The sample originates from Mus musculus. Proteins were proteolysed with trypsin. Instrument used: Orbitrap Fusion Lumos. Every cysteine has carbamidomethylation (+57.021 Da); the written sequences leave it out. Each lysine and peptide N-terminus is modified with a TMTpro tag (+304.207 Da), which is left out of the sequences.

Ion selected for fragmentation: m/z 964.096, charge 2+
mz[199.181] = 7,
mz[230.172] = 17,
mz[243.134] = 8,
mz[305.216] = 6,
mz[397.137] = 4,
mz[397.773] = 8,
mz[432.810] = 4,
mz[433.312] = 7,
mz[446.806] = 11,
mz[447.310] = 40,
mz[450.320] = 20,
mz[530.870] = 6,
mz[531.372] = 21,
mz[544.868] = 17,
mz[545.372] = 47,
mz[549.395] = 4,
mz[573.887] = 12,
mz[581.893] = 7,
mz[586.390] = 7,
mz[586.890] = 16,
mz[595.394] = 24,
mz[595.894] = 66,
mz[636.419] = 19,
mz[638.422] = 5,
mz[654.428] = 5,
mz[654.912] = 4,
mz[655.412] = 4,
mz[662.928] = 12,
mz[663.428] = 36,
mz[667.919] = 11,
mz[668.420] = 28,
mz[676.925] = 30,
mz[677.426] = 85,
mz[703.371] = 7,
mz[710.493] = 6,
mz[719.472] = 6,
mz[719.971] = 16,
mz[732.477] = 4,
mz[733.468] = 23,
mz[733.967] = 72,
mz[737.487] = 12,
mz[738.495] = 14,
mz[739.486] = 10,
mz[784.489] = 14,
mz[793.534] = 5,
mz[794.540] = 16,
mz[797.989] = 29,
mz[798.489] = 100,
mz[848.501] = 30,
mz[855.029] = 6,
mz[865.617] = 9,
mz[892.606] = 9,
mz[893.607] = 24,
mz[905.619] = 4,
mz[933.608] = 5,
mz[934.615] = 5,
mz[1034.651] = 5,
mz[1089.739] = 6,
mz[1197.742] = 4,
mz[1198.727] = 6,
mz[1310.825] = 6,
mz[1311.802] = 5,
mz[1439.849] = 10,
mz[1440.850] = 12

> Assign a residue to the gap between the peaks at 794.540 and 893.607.
The spacing comes out at 99.067. That corresponds to valine (V), residue mass 99.068.

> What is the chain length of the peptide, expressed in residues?
12 residues long.

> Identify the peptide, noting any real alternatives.
GKVPVTYLELLS
Est. probability: 0.99
Not ruled out: none

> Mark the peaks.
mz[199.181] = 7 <?>,
mz[230.172] = 17 <?>,
mz[243.134] = 8 <?>,
mz[305.216] = 6 <whole tag>,
mz[397.137] = 4 <?>,
mz[397.773] = 8 <?>,
mz[432.810] = 4 <?>,
mz[433.312] = 7 <?>,
mz[446.806] = 11 <?>,
mz[447.310] = 40 <?>,
mz[450.320] = 20 <?>,
mz[530.870] = 6 <?>,
mz[531.372] = 21 <?>,
mz[544.868] = 17 <?>,
mz[545.372] = 47 <?>,
mz[549.395] = 4 <?>,
mz[573.887] = 12 <?>,
mz[581.893] = 7 <?>,
mz[586.390] = 7 <?>,
mz[586.890] = 16 <b6-H2O^2+>,
mz[595.394] = 24 <?>,
mz[595.894] = 66 <b6^2+>,
mz[636.419] = 19 <?>,
mz[638.422] = 5 <?>,
mz[654.428] = 5 <?>,
mz[654.912] = 4 <?>,
mz[655.412] = 4 <?>,
mz[662.928] = 12 <?>,
mz[663.428] = 36 <?>,
mz[667.919] = 11 <?>,
mz[668.420] = 28 <b7-H2O^2+>,
mz[676.925] = 30 <?>,
mz[677.426] = 85 <b7^2+>,
mz[703.371] = 7 <int PVTYLE>,
mz[710.493] = 6 <?>,
mz[719.472] = 6 <?>,
mz[719.971] = 16 <?>,
mz[732.477] = 4 <?>,
mz[733.468] = 23 <?>,
mz[733.967] = 72 <b8^2+>,
mz[737.487] = 12 <?>,
mz[738.495] = 14 <?>,
mz[739.486] = 10 <?>,
mz[784.489] = 14 <?>,
mz[793.534] = 5 <?>,
mz[794.540] = 16 <b2>,
mz[797.989] = 29 <?>,
mz[798.489] = 100 <b9^2+>,
mz[848.501] = 30 <?>,
mz[855.029] = 6 <b10^2+>,
mz[865.617] = 9 <a3>,
mz[892.606] = 9 <?>,
mz[893.607] = 24 <b3>,
mz[905.619] = 4 <?>,
mz[933.608] = 5 <?>,
mz[934.615] = 5 <?>,
mz[1034.651] = 5 <?>,
mz[1089.739] = 6 <b5>,
mz[1197.742] = 4 <?>,
mz[1198.727] = 6 <?>,
mz[1310.825] = 6 <?>,
mz[1311.802] = 5 <?>,
mz[1439.849] = 10 <?>,
mz[1440.850] = 12 <?>

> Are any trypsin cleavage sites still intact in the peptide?
Yes, 1: after K2.